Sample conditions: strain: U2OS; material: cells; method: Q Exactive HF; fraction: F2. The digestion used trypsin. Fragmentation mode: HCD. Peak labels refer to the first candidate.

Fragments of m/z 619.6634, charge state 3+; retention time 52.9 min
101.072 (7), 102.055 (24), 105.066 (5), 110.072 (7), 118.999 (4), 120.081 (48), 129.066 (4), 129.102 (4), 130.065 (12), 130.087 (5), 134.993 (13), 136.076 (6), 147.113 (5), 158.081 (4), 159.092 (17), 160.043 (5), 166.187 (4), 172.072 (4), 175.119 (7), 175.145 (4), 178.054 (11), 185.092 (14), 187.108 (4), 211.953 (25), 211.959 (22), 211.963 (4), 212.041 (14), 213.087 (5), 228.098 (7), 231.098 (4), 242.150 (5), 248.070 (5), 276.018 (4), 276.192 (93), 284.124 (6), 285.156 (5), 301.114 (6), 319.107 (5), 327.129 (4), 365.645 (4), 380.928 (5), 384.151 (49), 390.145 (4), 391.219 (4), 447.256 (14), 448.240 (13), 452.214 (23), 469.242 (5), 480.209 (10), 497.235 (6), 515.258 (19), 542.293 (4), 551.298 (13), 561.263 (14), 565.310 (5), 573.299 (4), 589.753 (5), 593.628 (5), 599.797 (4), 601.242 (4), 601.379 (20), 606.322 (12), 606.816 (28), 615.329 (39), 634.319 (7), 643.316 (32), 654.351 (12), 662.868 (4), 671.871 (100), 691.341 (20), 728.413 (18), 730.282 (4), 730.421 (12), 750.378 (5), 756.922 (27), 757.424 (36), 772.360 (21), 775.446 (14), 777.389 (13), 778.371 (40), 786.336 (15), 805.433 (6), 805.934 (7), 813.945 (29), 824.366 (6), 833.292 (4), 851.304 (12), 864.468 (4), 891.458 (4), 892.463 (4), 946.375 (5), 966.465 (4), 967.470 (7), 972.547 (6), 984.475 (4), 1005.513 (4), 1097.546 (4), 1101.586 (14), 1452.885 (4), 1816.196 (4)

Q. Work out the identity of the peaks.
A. y1 +K (147.113); y5 (601.379); y6 +E (730.421); y8 +EL (972.547); y9 +E (1101.586); y9(2+) (551.298); y10(2+) +Q (615.329); y11(2+) +L (671.871); y12(2+) +L (728.413); y13(2+) +G (756.922); y14(2+) +N (813.945); y15(2+) +T (864.468); b2 +ET (231.098); y1-H2O (129.102); y1-NH3 (130.087); y9-H2O(2+) (542.293); y10-H2O(2+) (606.322); y10-NH3(2+) (606.816); y11-H2O(2+) (662.868); y14-NH3(2+) (805.433); b2-H2O (213.087); b3-H2O (327.129); b4-H2O (384.151); b5-H2O (497.235); a1 (102.055); internal-NGL (285.156); imm Q (101.072); y13(2+) isotope (757.424); y14-NH3(2+) isotope (805.934)

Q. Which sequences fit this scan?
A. ETNGLLQEELEGLQRK (very strong)

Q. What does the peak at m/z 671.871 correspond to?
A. That's y11(2+) at m/z 671.871, in other words the last 11 residues (LQEELEGLQRK), charge 2+.